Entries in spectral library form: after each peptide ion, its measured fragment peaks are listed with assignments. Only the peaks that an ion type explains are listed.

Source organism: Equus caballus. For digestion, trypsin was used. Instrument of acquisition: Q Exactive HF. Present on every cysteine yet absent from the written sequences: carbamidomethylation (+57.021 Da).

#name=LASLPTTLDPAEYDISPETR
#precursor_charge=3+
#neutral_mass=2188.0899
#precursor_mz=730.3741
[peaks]
ion at 136.076, 86 (imm. Y)
ion at 141.103, 16 (internal PA-CO)
ion at 157.134, 30 (a2)
ion at 169.098, 31 (internal PA)
ion at 171.113, 20 (internal PT-CO)
ion at 173.129, 16 (internal SL-CO)
ion at 175.119, 34 (y1)
ion at 181.098, 17 (internal PT-H2O)
ion at 185.093, 19 (internal SP)
ion at 185.129, 31 (b2)
ion at 199.108, 29 (internal PT)
ion at 201.124, 20 (internal SL)
ion at 213.088, 17 (internal DP)
ion at 227.103, 18 (internal PE)
ion at 254.150, 57 (b3-H2O)
ion at 272.161, 28 (b3)
ion at 276.167, 92 (y2)
ion at 298.141, 29 (internal PAE)
ion at 367.234, 17 (b4-H2O)
ion at 485.238, 18 (y4-NH3)
ion at 502.263, 64 (y4)
ion at 528.268, 64 (internal PTTLD)
ion at 576.230, 15 (internal PAEYD)
ion at 589.295, 100 (y5)
ion at 702.379, 63 (y6)
ion at 817.407, 62 (y7)
ion at 980.468, 44 (y8)
ion at 1109.511, 19 (y9)
ion at 1277.604, 30 (y11)
Estimated confidence: 0.99